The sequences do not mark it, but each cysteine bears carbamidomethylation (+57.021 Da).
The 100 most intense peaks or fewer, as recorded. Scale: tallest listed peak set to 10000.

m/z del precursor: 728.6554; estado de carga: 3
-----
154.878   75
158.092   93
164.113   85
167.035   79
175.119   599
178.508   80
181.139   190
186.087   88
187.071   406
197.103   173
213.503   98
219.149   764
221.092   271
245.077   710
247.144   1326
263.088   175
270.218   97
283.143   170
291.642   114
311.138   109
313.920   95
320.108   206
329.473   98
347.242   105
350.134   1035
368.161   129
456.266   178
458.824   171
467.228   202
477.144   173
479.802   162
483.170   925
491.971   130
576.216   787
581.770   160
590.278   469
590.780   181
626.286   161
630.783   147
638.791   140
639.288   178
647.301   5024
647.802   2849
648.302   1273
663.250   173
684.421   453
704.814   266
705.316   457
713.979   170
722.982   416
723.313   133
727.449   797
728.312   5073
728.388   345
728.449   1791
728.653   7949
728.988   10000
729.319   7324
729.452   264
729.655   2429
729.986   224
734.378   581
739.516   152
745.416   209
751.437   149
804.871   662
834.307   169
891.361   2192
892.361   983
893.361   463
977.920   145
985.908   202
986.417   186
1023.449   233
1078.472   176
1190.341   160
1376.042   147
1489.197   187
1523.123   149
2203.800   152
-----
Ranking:
  GRSCDSLN[+0.9840]NRCEGSSVQTR, 0.99
Modifications: deamidation on N8; Intensity explained: 70%; Backbone bonds with an ion: 9 of 18; Order not fixed by the main ion series: G1-R2, S3-D5, C11-E12, G13-T18
What each peak is:
175.119,y1
734.378,y7
1023.449,y9
590.278,y10++
647.301,y11++
704.814,y12++
804.871,y14++
985.908,y17++
576.216,b5
663.250,b6
891.361,b8
158.092,y1-NH3
581.770,y10-NH3++
638.791,y11-NH3++
197.103,b2-NH3
722.982,precursor-NH3+++
728.653,precursor+++
187.071,internal-EG
590.780,y10++ M+1
639.288,y11-NH3++ M+1
647.802,y11++ M+1
648.302,y11++ M+2
723.313,precursor-NH3+++ M+1
728.988,precursor+++ M+1
729.319,precursor+++ M+2
729.655,precursor+++ M+3
892.361,b8 M+1
893.361,b8 M+2
986.417,y17++ M+1

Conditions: The sample originates from Homo sapiens. Conditions of this sample: strain: MDA-MB-231; material: conditioned medium (secretome); method: SILAC, Q Exactive. Protease used: trypsin. Which fragmentation method? HCD.